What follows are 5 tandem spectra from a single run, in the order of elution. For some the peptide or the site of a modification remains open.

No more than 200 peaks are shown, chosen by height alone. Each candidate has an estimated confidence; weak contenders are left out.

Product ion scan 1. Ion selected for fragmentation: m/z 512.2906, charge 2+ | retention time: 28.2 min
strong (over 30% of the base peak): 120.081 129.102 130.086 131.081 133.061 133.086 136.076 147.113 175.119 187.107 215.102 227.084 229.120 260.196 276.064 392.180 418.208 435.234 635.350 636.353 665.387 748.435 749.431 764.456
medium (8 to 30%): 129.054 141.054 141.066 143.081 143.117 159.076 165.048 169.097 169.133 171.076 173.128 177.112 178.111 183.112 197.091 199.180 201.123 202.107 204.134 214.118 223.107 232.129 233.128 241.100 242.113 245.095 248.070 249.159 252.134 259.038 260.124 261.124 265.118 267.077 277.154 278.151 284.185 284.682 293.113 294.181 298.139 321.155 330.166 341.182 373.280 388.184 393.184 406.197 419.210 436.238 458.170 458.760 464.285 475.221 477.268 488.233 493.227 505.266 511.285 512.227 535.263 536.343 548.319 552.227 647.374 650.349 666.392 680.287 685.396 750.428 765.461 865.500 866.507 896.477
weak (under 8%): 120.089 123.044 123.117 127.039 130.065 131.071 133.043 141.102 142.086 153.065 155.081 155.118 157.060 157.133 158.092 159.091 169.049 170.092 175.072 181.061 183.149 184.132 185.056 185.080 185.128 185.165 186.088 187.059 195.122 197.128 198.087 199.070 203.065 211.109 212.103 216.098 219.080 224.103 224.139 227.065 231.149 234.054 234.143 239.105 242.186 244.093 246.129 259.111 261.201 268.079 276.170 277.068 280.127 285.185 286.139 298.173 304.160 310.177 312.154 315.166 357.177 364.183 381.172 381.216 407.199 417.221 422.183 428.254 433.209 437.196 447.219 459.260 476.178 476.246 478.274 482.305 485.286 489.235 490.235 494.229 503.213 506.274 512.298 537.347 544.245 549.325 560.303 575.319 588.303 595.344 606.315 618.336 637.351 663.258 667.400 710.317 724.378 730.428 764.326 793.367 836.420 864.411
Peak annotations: 147.113 -> y1 +K, 260.196 -> y2 +I, 373.280 -> y3 +L, 536.343 -> y4 +Y, 665.387 -> y5 +E, 764.456 -> y6 +V, 865.500 -> y7 +T, 159.076 -> b1 +[Carbamidomethyl]-T, 260.124 -> b2 +T, 488.233 -> b4 +VE, 129.102 -> y1-H2O, 130.086 -> y1-NH3, 242.186 -> y2-H2O, 647.374 -> y5-H2O, 242.113 -> b2-H2O, 341.182 -> b3-H2O, 131.081 -> a1, 232.129 -> a2, 312.154 -> int(TVE-H2O), 330.166 -> int(TVE), 388.184 -> int(EYL-H2O), 392.180 -> int(VEY), 406.197 -> int(EYL), 493.227 -> int(TVEY), 505.266 -> int(VEYL), 136.076 -> immonium Y, 261.201 -> y2 M+1, 393.184 -> int(VEY) M+1, 407.199 -> int(EYL) M+1, 489.235 -> b4 M+1, 494.229 -> int(TVEY) M+1, 506.274 -> int(VEYL) M+1, 537.347 -> y4 M+1, 666.392 -> y5 M+1, 667.400 -> y5 M+2, 765.461 -> y6 M+1, 866.507 -> y7 M+1
Matches:
1. [Carbamidomethyl]-TTVEYLIK [strong, 90%]
Protein match: Acetyl-CoA carboxylase 1 (ACACA, Q13085); Order taken from the database: none

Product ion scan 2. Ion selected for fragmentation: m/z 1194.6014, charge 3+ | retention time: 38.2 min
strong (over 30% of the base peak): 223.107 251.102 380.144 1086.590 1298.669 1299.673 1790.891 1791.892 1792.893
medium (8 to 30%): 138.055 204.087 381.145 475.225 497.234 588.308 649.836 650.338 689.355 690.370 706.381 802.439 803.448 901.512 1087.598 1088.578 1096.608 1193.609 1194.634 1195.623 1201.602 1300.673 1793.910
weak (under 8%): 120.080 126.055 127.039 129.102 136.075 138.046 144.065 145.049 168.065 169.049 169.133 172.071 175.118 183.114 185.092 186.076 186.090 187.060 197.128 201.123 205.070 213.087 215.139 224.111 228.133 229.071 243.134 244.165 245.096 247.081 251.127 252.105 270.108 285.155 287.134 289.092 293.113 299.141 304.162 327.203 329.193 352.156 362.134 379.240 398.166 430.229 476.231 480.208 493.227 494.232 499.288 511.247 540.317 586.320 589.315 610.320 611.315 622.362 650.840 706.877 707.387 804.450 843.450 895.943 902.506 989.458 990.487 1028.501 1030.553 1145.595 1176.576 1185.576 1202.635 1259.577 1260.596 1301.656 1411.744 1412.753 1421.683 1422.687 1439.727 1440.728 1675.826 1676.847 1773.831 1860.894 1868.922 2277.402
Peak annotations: 175.118 -> y1 +R, 1185.576 -> y24²⁺, 1675.826 -> b32²⁺, 1176.576 -> y24-H2O²⁺, 213.087 -> b2-CH4SO
Matches:
1. EM[Oxidation]TRKPWLPGDAGGESAQLLAVQAQAGTERGQGR [very weak, 30%]

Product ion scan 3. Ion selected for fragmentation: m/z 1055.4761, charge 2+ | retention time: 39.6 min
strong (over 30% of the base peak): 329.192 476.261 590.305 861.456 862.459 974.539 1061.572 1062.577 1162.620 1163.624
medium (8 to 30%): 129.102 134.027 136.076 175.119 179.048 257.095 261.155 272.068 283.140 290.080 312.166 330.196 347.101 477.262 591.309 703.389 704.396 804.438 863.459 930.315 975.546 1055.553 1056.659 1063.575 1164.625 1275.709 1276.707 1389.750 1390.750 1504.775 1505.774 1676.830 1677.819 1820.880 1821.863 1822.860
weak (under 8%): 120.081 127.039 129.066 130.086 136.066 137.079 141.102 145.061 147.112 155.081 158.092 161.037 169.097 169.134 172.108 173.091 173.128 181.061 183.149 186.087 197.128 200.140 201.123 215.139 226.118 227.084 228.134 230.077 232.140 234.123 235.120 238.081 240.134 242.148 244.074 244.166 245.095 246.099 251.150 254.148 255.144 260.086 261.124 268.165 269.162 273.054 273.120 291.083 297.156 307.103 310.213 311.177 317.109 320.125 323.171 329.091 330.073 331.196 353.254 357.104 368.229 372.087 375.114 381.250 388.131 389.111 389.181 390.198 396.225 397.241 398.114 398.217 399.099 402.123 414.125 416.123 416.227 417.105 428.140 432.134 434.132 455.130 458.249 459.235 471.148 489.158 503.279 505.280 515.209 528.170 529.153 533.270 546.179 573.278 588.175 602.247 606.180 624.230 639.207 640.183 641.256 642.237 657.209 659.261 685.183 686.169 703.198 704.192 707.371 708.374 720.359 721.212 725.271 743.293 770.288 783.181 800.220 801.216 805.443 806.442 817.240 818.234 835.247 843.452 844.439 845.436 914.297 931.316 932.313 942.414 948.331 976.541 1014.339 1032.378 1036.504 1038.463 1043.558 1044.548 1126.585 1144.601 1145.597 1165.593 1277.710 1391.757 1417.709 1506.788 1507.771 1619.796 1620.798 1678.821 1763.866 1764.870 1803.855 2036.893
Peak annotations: 175.119 -> y1 +R, 232.140 -> y2 +G, 329.192 -> y3 +P, 476.261 -> y4 +F, 590.305 -> y5 +N, 703.389 -> y6 +L, 804.438 -> y7 +T, 861.456 -> y8 +G, 974.539 -> y9 +L, 1061.572 -> y10 +S, 1162.620 -> y11 +T, 1275.709 -> y12 +L, 1389.750 -> y13 +N, 1504.775 -> y14 +D, 1619.796 -> y15 +D, 1676.830 -> y16 +G, 1763.866 -> y17 +S, 1820.880 -> y18 +G, 290.080 -> b2 +C[Carbamidomethyl]Q[Deamidated], 347.101 -> b3 +G, 434.132 -> b4 +S, 606.180 -> b6 +GD, 721.212 -> b7 +D, 835.247 -> b8 +N, 948.331 -> b9 +L, 158.092 -> y1-NH3, 312.166 -> y3-NH3, 458.249 -> y4-H2O, 459.235 -> y4-NH3, 573.278 -> y5-NH3, 843.452 -> y8-H2O, 844.439 -> y8-NH3, 1043.558 -> y10-H2O, 1044.548 -> y10-NH3, 1144.601 -> y11-H2O, 1145.597 -> y11-NH3, 1803.855 -> y18-NH3, 272.068 -> b2-H2O, 273.054 -> b2-NH3, 329.091 -> b3-H2O, 330.073 -> b3-NH3, 416.123 -> b4-H2O, 417.105 -> b4-NH3, 588.175 -> b6-H2O, 703.198 -> b7-H2O, 817.240 -> b8-H2O, 818.234 -> b8-NH3, 930.315 -> b9-H2O, 145.061 -> int(GS), 155.081 -> int(PG), 173.128 -> int(SL-CO), 197.128 -> int(LT-H2O), 200.140 -> int(NL-CO), 201.123 -> int(SL), 215.139 -> int(LT), 228.134 -> int(NL), 230.077 -> int(DN), 260.086 -> int(SGD), 317.109 -> int(GSGD), 375.114 -> int(SGDD), 402.123 -> int(GDDN), 120.081 -> immonium F, 291.083 -> b2 M+1, 330.196 -> y3 M+1, 331.196 -> y3 M+2, 477.262 -> y4 M+1, 591.309 -> y5 M+1, 704.396 -> y6 M+1, 805.443 -> y7 M+1, 806.442 -> y7 M+2, 845.436 -> y8-NH3 M+1, 862.459 -> y8 M+1, 863.459 -> y8 M+2, 931.316 -> b9-H2O M+1, 932.313 -> b9-H2O M+2, 975.546 -> y9 M+1, 976.541 -> y9 M+2, 1062.577 -> y10 M+1, 1063.575 -> y10 M+2, 1163.624 -> y11 M+1, 1164.625 -> y11 M+2, 1276.707 -> y12 M+1, 1277.710 -> y12 M+2, 1390.750 -> y13 M+1, 1391.757 -> y13 M+2, 1505.774 -> y14 M+1, 1506.788 -> y14 M+2, 1620.798 -> y15 M+1, 1764.870 -> y17 M+1
Matches:
1. C[Carbamidomethyl]Q[Deamidated]GSGDDNLTSLGTLNFPGR [very strong, 98%]
Protein match: Glucocorticoid receptor (NR3C1, P04150); Order taken from the database: C1-Q2

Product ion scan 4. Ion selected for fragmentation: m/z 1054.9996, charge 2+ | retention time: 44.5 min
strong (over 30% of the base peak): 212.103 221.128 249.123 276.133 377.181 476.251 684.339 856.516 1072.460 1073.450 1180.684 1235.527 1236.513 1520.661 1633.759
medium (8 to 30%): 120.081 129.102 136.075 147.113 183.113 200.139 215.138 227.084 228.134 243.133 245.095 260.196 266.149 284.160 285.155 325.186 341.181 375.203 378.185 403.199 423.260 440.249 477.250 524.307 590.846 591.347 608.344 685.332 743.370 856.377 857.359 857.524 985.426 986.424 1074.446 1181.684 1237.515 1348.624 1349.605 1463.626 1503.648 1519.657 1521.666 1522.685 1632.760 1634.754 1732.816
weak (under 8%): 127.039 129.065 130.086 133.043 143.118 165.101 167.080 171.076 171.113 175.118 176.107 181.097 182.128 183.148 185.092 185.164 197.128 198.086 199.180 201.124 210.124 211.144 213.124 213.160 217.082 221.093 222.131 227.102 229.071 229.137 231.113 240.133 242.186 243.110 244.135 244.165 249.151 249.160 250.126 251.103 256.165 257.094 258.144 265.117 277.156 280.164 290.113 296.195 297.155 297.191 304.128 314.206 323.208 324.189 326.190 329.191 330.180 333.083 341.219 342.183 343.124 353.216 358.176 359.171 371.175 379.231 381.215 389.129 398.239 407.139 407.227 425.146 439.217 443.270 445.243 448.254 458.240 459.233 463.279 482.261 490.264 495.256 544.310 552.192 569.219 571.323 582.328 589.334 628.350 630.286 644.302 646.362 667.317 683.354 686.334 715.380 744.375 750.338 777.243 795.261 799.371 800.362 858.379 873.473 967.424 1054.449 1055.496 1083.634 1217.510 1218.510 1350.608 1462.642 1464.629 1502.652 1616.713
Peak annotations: 147.113 -> y1 +K, 260.196 -> y2 +L, 423.260 -> y3 +Y, 524.307 -> y4 +T, 684.339 -> y5 +C[Carbamidomethyl], 799.371 -> y6 +D, 856.377 -> y7 +G, 985.426 -> y8 +E, 1072.460 -> y9 +S, 1235.527 -> y10 +Y, 1348.624 -> y11 +L, 1463.626 -> y12 +N[Deamidated], 1520.661 -> y13 +G, 1633.759 -> y14 +L, 1732.816 -> y15 +V, 249.123 -> b2 +TF, 377.181 -> b3 +Q, 476.251 -> b4 +V, 589.334 -> b5 +L, 646.362 -> b6 +G, 129.102 -> y1-H2O, 130.086 -> y1-NH3, 242.186 -> y2-H2O, 667.317 -> y5-NH3, 967.424 -> y8-H2O, 1217.510 -> y10-H2O, 1218.510 -> y10-NH3, 1502.652 -> y13-H2O, 1503.648 -> y13-NH3, 1616.713 -> y14-NH3, 231.113 -> b2-H2O, 359.171 -> b3-H2O, 458.240 -> b4-H2O, 571.323 -> b5-H2O, 628.350 -> b6-H2O, 743.370 -> b7-H2O, 221.128 -> a2, 448.254 -> a4, 143.118 -> int(LG-CO), 171.113 -> int(LG), 185.164 -> int(VL-CO), 200.139 -> int(QV-CO), 213.160 -> int(VL), 217.082 -> int(SE), 228.134 -> int(QV), 249.160 -> int(LY-CO), 251.103 -> int(YS), 265.117 -> int(TY), 276.133 -> int(FQ), 277.156 -> int(LY), 333.083 -> int(GDC[Carbamidomethyl]), 341.219 -> int(QVL), 375.203 -> int(FQV), 389.129 -> int(SEGD), 398.239 -> int(QVLG), 407.139 -> int(C[Carbamidomethyl]TY-H2O), 425.146 -> int(C[Carbamidomethyl]TY), 120.081 -> immonium F, 133.043 -> immonium C(cam), 136.075 -> immonium Y, 222.131 -> a2 M+1, 229.137 -> int(QV) M+1, 250.126 -> b2 M+1, 378.185 -> b3 M+1, 477.250 -> b4 M+1, 744.375 -> b7-H2O M+1, 986.424 -> y8 M+1, 1464.629 -> y12 M+1, 1521.666 -> y13 M+1, 1634.754 -> y14 M+1
Matches:
1. TFQVLGN[Deamidated]LYSEGDC[Carbamidomethyl]TYLK [strong, 90%]
Protein match: Methylcrotonoyl-CoA carboxylase subunit alpha, mitochondrial (MCCC1, Q96RQ3); Order taken from the database: T1-F2

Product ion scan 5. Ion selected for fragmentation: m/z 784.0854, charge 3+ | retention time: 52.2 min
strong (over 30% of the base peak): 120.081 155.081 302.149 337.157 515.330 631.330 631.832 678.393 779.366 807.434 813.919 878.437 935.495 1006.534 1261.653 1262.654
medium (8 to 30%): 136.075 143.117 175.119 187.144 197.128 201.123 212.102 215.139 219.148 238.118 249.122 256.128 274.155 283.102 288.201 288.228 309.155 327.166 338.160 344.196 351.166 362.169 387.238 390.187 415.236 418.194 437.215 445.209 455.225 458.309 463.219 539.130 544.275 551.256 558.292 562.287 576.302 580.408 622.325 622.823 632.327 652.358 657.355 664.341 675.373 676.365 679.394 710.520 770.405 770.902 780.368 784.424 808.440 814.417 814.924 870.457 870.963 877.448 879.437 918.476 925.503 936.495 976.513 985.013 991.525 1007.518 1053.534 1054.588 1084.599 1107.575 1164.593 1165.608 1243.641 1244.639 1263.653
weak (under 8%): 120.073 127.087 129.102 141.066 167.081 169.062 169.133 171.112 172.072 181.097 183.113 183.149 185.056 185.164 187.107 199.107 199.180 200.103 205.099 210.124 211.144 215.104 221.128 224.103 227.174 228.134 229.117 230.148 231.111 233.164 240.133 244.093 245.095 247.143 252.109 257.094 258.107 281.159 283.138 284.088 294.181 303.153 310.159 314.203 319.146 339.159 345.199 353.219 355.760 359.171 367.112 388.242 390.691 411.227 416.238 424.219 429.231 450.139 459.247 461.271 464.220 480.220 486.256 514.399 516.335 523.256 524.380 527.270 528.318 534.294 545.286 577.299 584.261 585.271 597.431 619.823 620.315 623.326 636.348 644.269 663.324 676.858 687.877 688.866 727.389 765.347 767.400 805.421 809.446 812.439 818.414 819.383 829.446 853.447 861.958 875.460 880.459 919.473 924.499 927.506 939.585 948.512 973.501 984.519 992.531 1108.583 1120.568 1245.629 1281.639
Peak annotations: 175.119 -> y1 +R, 288.201 -> y2 +I, 458.309 -> y4 +GI, 515.330 -> y5 +G, 678.393 -> y6 +Y, 807.434 -> y7 +E, 935.495 -> y8 +Q, 1006.534 -> y9 +A, 1107.575 -> y10 +T, 1164.593 -> y11 +G, 1261.653 -> y12 +P, 631.330 -> y12²⁺, 687.877 -> y13²⁺ +L, 215.139 -> b2 +IT, 461.271 -> b4 +FV, 576.302 -> b5 +D, 675.373 -> b6 +V, 829.446 -> b8 +PG, 976.513 -> b9 +F, 918.476 -> y8-NH3, 459.247 -> y8-H2O²⁺, 545.286 -> y10-H2O²⁺, 1243.641 -> y12-H2O, 622.325 -> y12-H2O²⁺, 197.128 -> b2-H2O, 344.196 -> b3-H2O, 558.292 -> b5-H2O, 657.355 -> b6-H2O, 187.144 -> a2, 948.512 -> a9, 127.087 -> int(PG-CO), 143.117 -> int(GI-CO), 155.081 -> int(PG), 171.112 -> int(GI), 183.149 -> int(LP-CO), 187.107 -> int(VD-CO), 199.180 -> int(II-CO), 200.103 -> int(AQ), 205.099 -> int(GF), 211.144 -> int(LP), 215.104 -> int(VD), 219.148 -> int(FV-CO), 221.128 -> int(TF-CO), 227.174 -> int(II), 228.134 -> int(GGI), 231.111 -> int(TF-H2O), 238.118 -> int(PGT-H2O), 247.143 -> int(FV), 249.122 -> int(TF), 256.128 -> int(PGT), 258.107 -> int(QE), 302.149 -> int(PGF), 327.166 -> int(PGTA), 362.169 -> int(FVD), 411.227 -> int(VDVP), 415.236 -> int(PGFL), 455.225 -> int(PGTAQ), 463.219 -> int(TFVD), 120.081 -> immonium F, 136.075 -> immonium Y, 303.153 -> int(PGF) M+1, 345.199 -> b3-H2O M+1, 416.238 -> int(PGFL) M+1, 464.220 -> int(TFVD) M+1, 516.335 -> y5 M+1, 622.823 -> y12-H2O²⁺ M+1, 623.326 -> y12-H2O²⁺ M+2, 631.832 -> y12²⁺ M+1, 679.394 -> y6 M+1, 808.440 -> y7 M+1, 809.446 -> y7 M+2, 919.473 -> y8-NH3 M+1, 936.495 -> y8 M+1, 1108.583 -> y10 M+1, 1244.639 -> y12-H2O M+1, 1262.654 -> y12 M+1, 1263.653 -> y12 M+2
Matches:
1. ITFVDVPGFLPGTAQEYGGIIR [very strong, 99%]
Protein match: Propionyl-CoA carboxylase beta chain, mitochondrial (PCCB, P05166); Order taken from the database: I1-T2, F3-V4, P7-G8, G19-I20

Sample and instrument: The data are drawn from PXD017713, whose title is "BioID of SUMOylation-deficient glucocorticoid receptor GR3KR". The sample analysed here came from Homo sapiens. Biotinylated proteins purified on Strep-Tactin beads, eluted with biotin, reduced, alkylated, trypsin digested, C18 cleanup; nanoLC C18 60-min gradient on Orbitrap Elite, DDA top20 CID in ion trap. Recorded for this sample: strain: Flp-In 293 T-REx; material: cells; genotype: BirA*-GR3KR SUMOylation-deficient glucocorticoid receptor (K277,293,703R), tetracycline-inducible; treatment: vehicle (ethanol); time: 6 h; extract: Strep-Tactin biotin pull-down. The digestion used trypsin. The instrument was LTQ Orbitrap Elite, and the fragmentation method was HCD.